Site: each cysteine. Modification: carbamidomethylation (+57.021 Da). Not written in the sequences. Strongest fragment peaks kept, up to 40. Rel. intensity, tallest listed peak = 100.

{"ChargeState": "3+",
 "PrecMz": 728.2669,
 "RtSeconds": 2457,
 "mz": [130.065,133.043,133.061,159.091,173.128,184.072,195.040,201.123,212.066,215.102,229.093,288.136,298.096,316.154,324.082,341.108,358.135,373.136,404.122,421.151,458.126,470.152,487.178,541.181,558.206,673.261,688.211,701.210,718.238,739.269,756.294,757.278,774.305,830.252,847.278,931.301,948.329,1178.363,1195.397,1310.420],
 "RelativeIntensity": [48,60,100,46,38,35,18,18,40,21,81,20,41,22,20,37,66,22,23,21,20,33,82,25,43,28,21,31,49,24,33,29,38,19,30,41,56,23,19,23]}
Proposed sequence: NNEEWTVDSCTECHCQN (almost certain, 99%)
Modified residues: only the fixed ones
Matched intensity: 87%
Protein's organism: Homo sapiens
Fragment assignments:
133.043,imm C(cam)
133.061,y1
159.091,imm W
173.128,internal-TV-CO
201.123,internal-TV
212.066,b2-NH3
215.102,internal-VD
229.093,b2
288.136,internal-WT
298.096,internal-CH
341.108,b3-NH3
358.135,b3
373.136,internal-NEE
404.122,y3-NH3
421.151,y3
458.126,internal-CHC
470.152,b4-NH3
487.178,b4
541.181,y4-NH3
558.206,y4
673.261,b5
701.210,y5-NH3
718.238,y5
756.294,b6-H2O
757.278,b6-NH3
774.305,b6
830.252,y6-NH3
847.278,y6
931.301,y7-NH3
948.329,y7
1178.363,y9-NH3
1195.397,y9
1310.420,y10

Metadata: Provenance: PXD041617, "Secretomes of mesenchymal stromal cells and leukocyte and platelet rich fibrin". The sample analysed here came from Homo sapiens. Recorded for this sample: material: L-PRF conditioned medium; extract: conditioned medium, 3 kDa ultrafiltration. Proteolytic enzyme: trypsin. Acquisition details: instrument LTQ Orbitrap Elite, fragmentation HCD.